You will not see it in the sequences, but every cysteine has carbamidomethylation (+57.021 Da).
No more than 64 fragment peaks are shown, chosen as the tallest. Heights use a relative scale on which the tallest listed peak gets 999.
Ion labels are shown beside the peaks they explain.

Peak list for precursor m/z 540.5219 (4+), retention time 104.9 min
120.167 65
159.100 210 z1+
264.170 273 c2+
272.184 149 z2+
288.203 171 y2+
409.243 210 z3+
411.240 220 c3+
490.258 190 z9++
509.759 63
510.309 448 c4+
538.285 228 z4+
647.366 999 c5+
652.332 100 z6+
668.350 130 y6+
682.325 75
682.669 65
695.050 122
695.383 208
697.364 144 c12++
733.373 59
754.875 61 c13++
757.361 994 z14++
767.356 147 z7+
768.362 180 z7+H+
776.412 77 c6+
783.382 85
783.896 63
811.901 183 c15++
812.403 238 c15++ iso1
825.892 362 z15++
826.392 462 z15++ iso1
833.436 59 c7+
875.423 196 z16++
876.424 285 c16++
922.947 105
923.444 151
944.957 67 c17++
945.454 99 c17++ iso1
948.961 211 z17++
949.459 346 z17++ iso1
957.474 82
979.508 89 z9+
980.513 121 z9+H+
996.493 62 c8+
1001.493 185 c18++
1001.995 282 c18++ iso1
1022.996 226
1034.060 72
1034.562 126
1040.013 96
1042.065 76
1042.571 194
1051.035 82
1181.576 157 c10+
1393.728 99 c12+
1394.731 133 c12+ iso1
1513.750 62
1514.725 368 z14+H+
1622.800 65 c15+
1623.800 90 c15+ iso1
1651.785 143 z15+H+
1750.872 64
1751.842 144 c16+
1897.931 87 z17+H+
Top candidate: VFFVHEGYQGLVDGGEHIR - 99%
Mods: none | Formula: C99H143N27O28 | Theoretical neutral mass: 2158.0596 Da | Precursor error: -0.5 ppm | From protein: ATP-dependent 6-phosphofructokinase, muscle type (Pfkm, P47857) | Position in protein: 48-66 | Taxon: Mus musculus | Measured neutral mass: 2158.058 Da

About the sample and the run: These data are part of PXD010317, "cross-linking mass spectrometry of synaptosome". Source species: Mus musculus. Sample details: run type: fraction series; strain: C57BL/6; material: hippocampus; extract: synaptosome fraction; treatment: DSSO cross-linking; fraction: SCX fraction 19. The sample was digested using trypsin. Setup: LTQ Orbitrap Elite, ETD.